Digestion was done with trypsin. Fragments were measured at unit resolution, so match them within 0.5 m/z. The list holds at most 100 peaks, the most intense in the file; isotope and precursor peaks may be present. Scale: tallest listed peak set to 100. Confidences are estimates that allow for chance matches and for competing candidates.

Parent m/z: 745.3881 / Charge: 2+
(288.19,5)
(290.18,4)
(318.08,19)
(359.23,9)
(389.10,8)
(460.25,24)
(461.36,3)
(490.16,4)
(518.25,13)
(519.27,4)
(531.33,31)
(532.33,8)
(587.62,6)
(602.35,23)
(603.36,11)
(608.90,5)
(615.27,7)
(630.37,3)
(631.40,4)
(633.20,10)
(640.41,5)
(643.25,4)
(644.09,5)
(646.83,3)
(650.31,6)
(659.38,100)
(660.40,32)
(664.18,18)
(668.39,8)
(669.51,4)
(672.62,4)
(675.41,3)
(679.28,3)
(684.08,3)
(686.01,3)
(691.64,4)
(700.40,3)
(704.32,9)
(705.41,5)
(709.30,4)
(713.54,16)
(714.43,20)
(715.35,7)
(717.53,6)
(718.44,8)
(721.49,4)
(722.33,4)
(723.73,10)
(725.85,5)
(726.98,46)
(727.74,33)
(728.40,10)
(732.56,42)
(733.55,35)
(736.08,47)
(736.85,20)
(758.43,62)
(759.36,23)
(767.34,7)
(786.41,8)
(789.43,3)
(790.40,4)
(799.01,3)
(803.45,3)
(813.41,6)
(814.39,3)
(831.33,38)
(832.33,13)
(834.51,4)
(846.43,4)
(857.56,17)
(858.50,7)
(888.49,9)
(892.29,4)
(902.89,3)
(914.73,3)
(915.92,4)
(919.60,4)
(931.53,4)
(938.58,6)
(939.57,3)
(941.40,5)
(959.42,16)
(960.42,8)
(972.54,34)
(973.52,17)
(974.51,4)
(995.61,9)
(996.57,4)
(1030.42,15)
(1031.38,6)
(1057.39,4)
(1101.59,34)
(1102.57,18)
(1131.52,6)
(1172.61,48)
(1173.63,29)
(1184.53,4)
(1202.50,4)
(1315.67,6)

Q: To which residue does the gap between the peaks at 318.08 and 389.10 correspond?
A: For a gap of 71.02, the match is alanine (A), with residue mass 71.04.

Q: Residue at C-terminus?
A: Arginine (R)

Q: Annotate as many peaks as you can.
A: 288.19 [y_2], 290.18 [a_3], 318.08 [b_3], 359.23 [y_3], 389.10 [b_4], 460.25 [y_4], 461.36 [y_4 M+1], 490.16 [a_5], 518.25 [b_5], 519.27 [b_5 M+1], 531.33 [y_5], 532.33 [y_5 M+1], 602.35 [y_6], 603.36 [y_6 M+1], 615.27 [b_6-H2O], 633.20 [b_6], 659.38 [y_7], 660.40 [y_7 M+1], 704.32 [a_7], 736.08 [prec-H2O 2+], 758.43 [y_8], 759.36 [y_8 M+1], 813.41 [b_8-H2O], 814.39 [b_8-H2O M+1], 831.33 [b_8], 832.33 [b_8 M+1], 857.56 [y_9], 858.50 [y_9 M+1], 888.49 [b_9], 941.40 [b_10-H2O], 959.42 [b_10], 960.42 [b_10 M+1], 972.54 [y_10], 973.52 [y_10 M+1], 1030.42 [b_11], 1031.38 [b_11 M+1], 1101.59 [y_11], 1102.57 [y_11 M+1], 1131.52 [b_12], 1172.61 [y_12], 1173.63 [y_12 M+1], 1184.53 [b_13-H2O], 1202.50 [b_13], 1315.67 [b_14]

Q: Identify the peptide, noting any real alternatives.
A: M(ox)GLAEDVVGAATAIR
Estimated confidence: confident

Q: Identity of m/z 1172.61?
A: m/z 1172.61 is y_12: the last 12 residues (AEDVVGAATAIR), charge 1+.

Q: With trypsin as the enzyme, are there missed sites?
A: Count: 0.

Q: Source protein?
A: Uncharacterized protein (CHLRE_02g091450v5, A0A2K3E198), residues 346 to 360.